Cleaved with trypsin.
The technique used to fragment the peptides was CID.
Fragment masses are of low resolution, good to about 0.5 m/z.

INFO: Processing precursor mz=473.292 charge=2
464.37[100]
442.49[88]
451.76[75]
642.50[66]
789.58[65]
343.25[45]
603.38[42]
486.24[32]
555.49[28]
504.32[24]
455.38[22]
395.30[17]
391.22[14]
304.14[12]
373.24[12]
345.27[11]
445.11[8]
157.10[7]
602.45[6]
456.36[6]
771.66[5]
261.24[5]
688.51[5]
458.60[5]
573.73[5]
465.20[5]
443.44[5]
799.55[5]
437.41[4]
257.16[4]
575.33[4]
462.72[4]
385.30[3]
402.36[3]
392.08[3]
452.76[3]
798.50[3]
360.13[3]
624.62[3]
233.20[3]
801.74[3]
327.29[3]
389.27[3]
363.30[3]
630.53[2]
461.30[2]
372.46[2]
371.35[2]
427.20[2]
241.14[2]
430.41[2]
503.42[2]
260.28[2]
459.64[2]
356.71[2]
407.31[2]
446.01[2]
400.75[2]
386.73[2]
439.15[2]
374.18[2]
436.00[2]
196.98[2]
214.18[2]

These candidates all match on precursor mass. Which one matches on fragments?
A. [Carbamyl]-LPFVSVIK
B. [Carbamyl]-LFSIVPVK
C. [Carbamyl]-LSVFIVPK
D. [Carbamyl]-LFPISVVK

B; [Carbamyl]-LFSIVPVK. How many b and y ions match? 7 for A, 12 for B, 7 for C and 8 for D.

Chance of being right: 0.90
Peak identities: {"precursor-H2O++": 464.37, "y4+": 442.49, "y6+": 642.50, "y7+": 789.58, "y3+": 343.25, "b5+": 603.38, "b4-H2O+": 486.24, "y5+": 555.49, "b4+": 504.32, "y7++": 395.30, "b3+": 391.22, "b2+": 304.14, "b3-H2O+": 373.24, "b1+": 157.10, "y4+ M+1": 443.44, "b7+": 799.55, "b3+ M+1": 392.08, "a3+": 363.30, "b3-H2O+ M+1": 374.18}